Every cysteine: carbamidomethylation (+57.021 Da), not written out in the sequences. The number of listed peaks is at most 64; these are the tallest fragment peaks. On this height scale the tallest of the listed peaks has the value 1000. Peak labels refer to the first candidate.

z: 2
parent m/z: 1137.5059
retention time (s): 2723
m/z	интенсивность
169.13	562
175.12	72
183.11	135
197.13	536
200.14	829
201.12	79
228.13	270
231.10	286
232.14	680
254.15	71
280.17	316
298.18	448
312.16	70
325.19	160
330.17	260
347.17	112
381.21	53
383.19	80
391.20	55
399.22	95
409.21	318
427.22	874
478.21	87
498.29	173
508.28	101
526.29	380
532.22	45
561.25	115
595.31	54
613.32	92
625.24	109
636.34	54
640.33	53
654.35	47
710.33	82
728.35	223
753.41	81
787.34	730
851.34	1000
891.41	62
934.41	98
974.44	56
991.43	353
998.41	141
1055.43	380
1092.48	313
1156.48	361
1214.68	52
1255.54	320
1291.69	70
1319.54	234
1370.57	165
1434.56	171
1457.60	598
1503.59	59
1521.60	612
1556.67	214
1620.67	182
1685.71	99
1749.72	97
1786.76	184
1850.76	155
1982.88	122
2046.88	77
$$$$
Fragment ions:
- 169.13: internal PV-CO
- 175.12: y(1)+
- 183.11: internal VT-H2O
- 197.13: internal PV
- 200.14: a(2)+
- 201.12: internal VT
- 228.13: b(2)+
- 231.10: internal TE
- 232.14: y(2)+
- 280.17: internal PVT-H2O
- 298.18: internal PVT
- 312.16: internal VTE-H2O
- 325.19: b(3)+
- 330.17: internal VTE
- 347.17: y(3)+
- 427.22: internal PVTE
- 478.21: y(4)+
- 508.28: b(5)-NH3+
- 526.29: internal PVTEV
- 561.25: y(5)-CH4SO+
- 613.32: internal PVTEVS
- 625.24: y(5)+
- 636.34: b(6)-H2O+
- 654.35: b(6)+
- 753.41: b(7)+
- 787.34: y(7)-CH4SO+
- 851.34: y(7)+
- 934.41: y(8)-CH4SO+
- 991.43: y(9)-CH4SO+
- 998.41: y(8)+
- 1055.43: y(9)+
- 1092.48: y(10)-CH4SO+
- 1156.48: y(10)+
- 1255.54: y(11)-CH4SO+
- 1319.54: y(11)+
- 1370.57: y(12)-CH4SO+
- 1434.56: y(12)+
- 1457.60: y(13)-CH4SO+
- 1503.59: y(13)-H2O+
- 1521.60: y(13)+
- 1556.67: y(14)-CH4SO+
- 1620.67: y(14)+
- 1685.71: y(15)-CH4SO+
- 1749.72: y(15)+
- 1786.76: y(16)-CH4SO+
- 1850.76: y(16)+
- 1982.88: y(18)-CH4SO+
- 2046.88: y(18)+
Putative peptide: NIPVTEVSDYTGFPEM[Oxidation]MDGR
Confidence: 0.85
Close rivals: NIPVTEVSDYTGFPEMM[Oxidation]DGR (0.10)
Too few site-determining ions to place the modification firmly.
Elemental formula: C97H148N24O35S2
Intensity explained: 90%
Cleavages seen: 17 of 19
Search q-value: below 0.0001
Source protein: Bifunctional purine biosynthesis protein PurH (purH, B6ENA8)
Protein positions: 48-67
Observed mass: 2272.997 Da

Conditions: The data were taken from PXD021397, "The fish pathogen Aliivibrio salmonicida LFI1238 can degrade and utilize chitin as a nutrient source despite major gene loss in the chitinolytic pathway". The biological material was derived from Aliivibrio salmonicida LFI1238. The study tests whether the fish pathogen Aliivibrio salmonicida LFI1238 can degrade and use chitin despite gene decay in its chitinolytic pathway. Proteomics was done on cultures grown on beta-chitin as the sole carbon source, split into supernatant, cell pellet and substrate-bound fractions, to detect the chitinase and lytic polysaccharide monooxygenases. Sample conditions: strain: LFI1238; medium: minimal medium with 1% beta-chitin as sole carbon source; time: mid-exponential phase. Proteins were proteolysed with trypsin. Data were collected with HCD fragmentation on Q Exactive.